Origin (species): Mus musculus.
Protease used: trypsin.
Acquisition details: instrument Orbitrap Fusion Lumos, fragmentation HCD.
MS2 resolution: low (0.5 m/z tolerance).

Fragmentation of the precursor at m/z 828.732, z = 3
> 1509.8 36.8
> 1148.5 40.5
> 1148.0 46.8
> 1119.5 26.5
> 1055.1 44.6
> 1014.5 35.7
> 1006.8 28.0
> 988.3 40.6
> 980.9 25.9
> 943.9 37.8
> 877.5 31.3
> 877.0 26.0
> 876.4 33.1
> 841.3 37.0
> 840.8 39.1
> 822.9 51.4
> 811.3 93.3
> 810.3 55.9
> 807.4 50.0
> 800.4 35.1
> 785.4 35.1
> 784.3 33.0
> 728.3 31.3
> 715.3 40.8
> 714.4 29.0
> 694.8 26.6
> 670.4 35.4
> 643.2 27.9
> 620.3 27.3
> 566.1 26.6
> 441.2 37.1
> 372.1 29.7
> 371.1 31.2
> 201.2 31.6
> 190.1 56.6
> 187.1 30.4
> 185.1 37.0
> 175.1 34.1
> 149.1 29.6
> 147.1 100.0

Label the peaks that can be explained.
| m/z | ion |
|---|---|
| 175.1 | y1 |
| 728.3 | y12^2+ |
| 784.3 | y13^2+ |
| 840.8 | y14^2+ |
| 876.4 | y15^2+ |
| 1055.1 | y18^2+ |
| 1119.5 | y19^2+ |
| 1148.0 | y20^2+ |
| 190.1 | b1 |
| 620.3 | b5 |
| 715.3 | b6-H2O |
| 822.9 | prec-H2O^3+ |

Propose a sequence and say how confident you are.
  [+42.0106]-M[+15.9949]GEDELALLNQSINEFGDKFR: fairly high

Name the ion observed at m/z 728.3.
m/z 728.3: y12^2+, the last 12 residues (NQSINEFGDKFR), charge 2+.